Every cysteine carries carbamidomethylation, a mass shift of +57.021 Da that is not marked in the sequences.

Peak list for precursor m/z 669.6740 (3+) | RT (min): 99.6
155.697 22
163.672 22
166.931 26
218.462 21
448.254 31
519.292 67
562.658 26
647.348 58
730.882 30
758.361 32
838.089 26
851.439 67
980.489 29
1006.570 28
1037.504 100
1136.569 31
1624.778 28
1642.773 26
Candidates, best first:
- TSAGLAQELVGEGFQASVSR [90%]
Modified residues: none; Chemical formula: C85H139N25O31; Precursor error: -3.3 ppm; Matched intensity: 62%; Backbone bonds with an ion: 8 of 19; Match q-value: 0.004; Protein's organism: Ramazzottius varieornatus; Specificity: one end was not made by the enzyme
Annotation: y4 = 448.254; y5 = 519.292; y6 = 647.348; y8 = 851.439; y9 = 980.489; y10 = 1037.504; y11 = 1136.569; b8 = 758.361

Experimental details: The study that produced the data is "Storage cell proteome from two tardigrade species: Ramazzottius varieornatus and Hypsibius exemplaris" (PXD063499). The study's record names Ramazzottius varieornatus and Hypsibius exemplaris. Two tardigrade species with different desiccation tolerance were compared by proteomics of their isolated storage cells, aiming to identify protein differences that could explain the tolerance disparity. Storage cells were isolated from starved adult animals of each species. Sample details: material: storage cells; treatment: starved 48 h. The sample was digested using trypsin. These are HCD spectra acquired on Orbitrap Exploris 480.